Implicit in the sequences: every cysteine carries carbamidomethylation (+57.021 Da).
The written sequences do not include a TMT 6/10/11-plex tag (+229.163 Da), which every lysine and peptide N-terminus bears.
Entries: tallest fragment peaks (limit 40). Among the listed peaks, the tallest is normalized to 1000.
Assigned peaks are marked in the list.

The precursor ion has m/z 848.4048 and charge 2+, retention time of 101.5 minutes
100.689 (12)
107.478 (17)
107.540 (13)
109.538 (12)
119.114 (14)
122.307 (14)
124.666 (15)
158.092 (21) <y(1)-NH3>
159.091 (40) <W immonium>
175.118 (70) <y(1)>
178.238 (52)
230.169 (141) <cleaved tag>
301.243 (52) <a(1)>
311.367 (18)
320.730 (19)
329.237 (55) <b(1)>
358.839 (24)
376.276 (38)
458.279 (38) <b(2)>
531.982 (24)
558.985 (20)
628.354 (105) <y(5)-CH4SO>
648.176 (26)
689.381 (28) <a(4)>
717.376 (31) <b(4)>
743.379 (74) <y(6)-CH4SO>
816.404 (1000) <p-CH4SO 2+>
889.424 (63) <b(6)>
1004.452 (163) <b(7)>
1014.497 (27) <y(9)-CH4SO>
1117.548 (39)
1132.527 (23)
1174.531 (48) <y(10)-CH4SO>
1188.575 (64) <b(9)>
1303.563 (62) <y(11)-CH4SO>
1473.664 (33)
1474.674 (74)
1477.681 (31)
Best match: VECVGDDIAWM(+15.99)R (high)
Monoisotopic mass: 1694.7959 Da; Cleavages seen: 7 of 11; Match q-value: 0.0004; Protein's organism: Felis catus; Observed mass: 1694.795 Da; Stretches of unproven order: C3-V4, G5-D6, I8-A9, W10-M11

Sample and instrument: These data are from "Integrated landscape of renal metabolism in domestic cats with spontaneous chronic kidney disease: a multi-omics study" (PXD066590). This sample is of Felis catus origin. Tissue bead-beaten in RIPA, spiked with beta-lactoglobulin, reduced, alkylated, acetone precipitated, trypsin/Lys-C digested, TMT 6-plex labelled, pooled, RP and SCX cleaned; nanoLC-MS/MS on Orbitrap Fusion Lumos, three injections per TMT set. Conditions of this sample: material: kidney cortex. Proteins were digested with trypsin. The experiment used Orbitrap Fusion Lumos as its mass spectrometer.